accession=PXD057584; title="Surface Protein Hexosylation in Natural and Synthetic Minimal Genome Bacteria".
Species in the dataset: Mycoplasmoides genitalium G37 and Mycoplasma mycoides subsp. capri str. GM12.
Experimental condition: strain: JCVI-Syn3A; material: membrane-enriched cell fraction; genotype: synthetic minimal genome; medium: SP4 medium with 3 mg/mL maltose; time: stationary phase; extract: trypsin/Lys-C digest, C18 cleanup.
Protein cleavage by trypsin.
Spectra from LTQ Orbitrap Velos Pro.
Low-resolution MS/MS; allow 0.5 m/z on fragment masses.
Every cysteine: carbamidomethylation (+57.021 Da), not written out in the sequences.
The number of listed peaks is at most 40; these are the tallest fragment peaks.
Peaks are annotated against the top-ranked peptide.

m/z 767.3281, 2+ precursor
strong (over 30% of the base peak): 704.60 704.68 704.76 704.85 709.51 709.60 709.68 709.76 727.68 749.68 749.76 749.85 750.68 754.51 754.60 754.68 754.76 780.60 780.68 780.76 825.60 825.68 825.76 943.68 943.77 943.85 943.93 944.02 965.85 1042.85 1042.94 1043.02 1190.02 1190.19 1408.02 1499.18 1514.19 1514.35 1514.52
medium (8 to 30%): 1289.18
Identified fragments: 754.60 is b_7; 709.68 is y_6; 780.68 is y_7; 825.68 is b_8; 965.85 is y_9
Call: [Gln->pyro-Glu]-QEAEQNAASDCLSK - 0.60
Observed mass: 1532.642 Da